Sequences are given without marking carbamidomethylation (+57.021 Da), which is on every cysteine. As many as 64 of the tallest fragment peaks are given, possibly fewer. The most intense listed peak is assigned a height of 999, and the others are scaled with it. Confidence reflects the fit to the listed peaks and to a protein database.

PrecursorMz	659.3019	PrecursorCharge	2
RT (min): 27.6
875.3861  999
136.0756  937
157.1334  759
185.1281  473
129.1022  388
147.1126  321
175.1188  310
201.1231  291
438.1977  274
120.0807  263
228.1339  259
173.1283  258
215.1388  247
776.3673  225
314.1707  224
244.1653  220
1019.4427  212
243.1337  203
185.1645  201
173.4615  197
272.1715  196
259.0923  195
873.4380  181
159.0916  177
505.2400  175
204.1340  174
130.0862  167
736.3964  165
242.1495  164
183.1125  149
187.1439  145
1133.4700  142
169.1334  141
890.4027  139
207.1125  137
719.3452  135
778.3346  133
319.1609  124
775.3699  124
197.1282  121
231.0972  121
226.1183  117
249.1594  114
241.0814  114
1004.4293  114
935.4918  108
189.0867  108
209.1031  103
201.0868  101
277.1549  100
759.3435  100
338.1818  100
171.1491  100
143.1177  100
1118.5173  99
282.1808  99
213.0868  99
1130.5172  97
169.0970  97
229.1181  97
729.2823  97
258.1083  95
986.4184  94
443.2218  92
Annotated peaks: nothing assigned
Candidate: not identified
Neutral mass: 1316.589 Da

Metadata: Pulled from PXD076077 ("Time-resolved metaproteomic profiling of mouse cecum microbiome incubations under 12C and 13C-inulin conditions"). Cleaved with trypsin. Instrument = Orbitrap Fusion; fragmentation = HCD.